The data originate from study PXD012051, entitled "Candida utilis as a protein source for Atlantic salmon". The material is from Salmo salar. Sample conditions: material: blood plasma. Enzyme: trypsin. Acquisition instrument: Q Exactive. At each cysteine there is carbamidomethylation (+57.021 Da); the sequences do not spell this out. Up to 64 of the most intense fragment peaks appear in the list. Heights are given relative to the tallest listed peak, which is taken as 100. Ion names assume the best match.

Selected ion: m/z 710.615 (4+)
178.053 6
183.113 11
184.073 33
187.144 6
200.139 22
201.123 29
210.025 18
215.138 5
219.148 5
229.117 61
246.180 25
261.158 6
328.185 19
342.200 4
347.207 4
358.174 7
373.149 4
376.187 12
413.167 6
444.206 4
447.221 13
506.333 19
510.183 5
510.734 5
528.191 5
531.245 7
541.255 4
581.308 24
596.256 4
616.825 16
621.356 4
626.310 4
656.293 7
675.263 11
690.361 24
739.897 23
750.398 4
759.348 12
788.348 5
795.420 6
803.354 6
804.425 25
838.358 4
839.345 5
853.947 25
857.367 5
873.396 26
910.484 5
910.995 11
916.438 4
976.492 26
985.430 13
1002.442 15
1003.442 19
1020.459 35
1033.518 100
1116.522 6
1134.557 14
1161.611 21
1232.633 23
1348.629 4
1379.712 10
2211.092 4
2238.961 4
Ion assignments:
1033.52 → y9
229.12 → LD internal
1020.46 → b9
201.12 → SL internal
873.40 → b8
976.49 → y8
853.95 → y15²⁺
804.43 → y14²⁺
246.18 → y2
690.36 → y12²⁺
581.31 → y10²⁺
739.90 → y13²⁺
200.14 → AK internal
1161.61 → y10
328.19 → VEV internal
506.33 → y4
1003.44 → b9-NH3
616.83 → y11²⁺
1002.44 → b9-H2O
447.22 → EVFA internal
376.19 → EVF internal
759.35 → b7
183.11 → SL-H2O internal
1379.71 → y12
531.25 → b5
358.17 → EVF-H2O internal
187.14 → a2
413.17 → GPEE internal
795.42 → y14-H2O²⁺
1116.52 → b10-NH3
261.16 → FL internal
215.14 → b2
910.48 → y16²⁺
444.21 → b4
626.31 → b6-H2O
347.21 → FAK internal
621.36 → y5
750.40 → y6
342.20 → LVE internal
ID: LTDNSLDNFLVEVFAKGPEEDFIVK
Conf.: very strong
Other contenders: none
Theoretical neutral mass: 2838.4327 Da | Measured neutral mass: 2838.431 Da